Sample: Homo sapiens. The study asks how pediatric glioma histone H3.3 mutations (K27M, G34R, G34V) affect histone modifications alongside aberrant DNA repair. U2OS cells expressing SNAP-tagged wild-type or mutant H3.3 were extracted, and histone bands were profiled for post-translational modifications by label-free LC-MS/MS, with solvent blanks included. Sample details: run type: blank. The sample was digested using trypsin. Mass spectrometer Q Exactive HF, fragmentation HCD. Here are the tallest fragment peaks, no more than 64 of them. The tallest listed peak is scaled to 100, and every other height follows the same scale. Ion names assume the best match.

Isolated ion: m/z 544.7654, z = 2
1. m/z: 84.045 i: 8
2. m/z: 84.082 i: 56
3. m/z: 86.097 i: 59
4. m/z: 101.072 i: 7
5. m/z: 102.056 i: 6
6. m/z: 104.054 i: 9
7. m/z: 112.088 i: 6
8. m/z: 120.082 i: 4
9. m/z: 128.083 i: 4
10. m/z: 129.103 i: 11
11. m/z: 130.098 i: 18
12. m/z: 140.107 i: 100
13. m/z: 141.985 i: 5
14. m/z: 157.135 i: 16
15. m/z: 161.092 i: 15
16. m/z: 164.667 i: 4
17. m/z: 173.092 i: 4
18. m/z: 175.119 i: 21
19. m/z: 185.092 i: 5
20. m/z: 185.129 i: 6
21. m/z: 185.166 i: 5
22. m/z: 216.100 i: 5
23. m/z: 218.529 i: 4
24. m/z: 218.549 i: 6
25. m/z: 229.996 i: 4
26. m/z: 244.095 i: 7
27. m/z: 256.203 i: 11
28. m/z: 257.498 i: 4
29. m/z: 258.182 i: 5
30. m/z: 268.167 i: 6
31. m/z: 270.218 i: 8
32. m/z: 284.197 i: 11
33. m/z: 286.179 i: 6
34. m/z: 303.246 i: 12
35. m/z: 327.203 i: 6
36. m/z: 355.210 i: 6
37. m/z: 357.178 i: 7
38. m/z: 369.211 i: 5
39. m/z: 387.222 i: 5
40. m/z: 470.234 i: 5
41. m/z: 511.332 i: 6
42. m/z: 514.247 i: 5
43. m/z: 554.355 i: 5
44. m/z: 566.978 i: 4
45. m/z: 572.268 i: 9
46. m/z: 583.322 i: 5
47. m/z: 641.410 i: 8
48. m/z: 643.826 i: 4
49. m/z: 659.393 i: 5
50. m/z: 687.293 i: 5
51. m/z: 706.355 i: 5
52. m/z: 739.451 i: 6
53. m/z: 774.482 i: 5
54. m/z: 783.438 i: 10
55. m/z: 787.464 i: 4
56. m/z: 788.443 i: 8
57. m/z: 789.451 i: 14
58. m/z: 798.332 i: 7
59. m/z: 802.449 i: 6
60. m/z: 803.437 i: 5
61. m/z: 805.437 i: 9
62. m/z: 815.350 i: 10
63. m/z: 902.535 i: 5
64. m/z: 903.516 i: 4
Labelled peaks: 84.045 is immonium E-H2O | 86.097 is immonium L/I | 101.072 is immonium Q | 102.056 is immonium E | 161.092 is y2 | 216.100 is b2 | 572.268 is b5 | 687.293 is b6 | 798.332 is b7-NH3 | 815.350 is b7
Best hit: SQENIDQLAA 98%
Calculated mass: 1087.5146 Da; Share of listed intensity explained: 20%; Bonds covered: 5 of 9; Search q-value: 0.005; From protein: Histone PARylation factor 1 (HPF1, Q9NWY4); Protein's organism: Homo sapiens; Observed mass: 1087.516 Da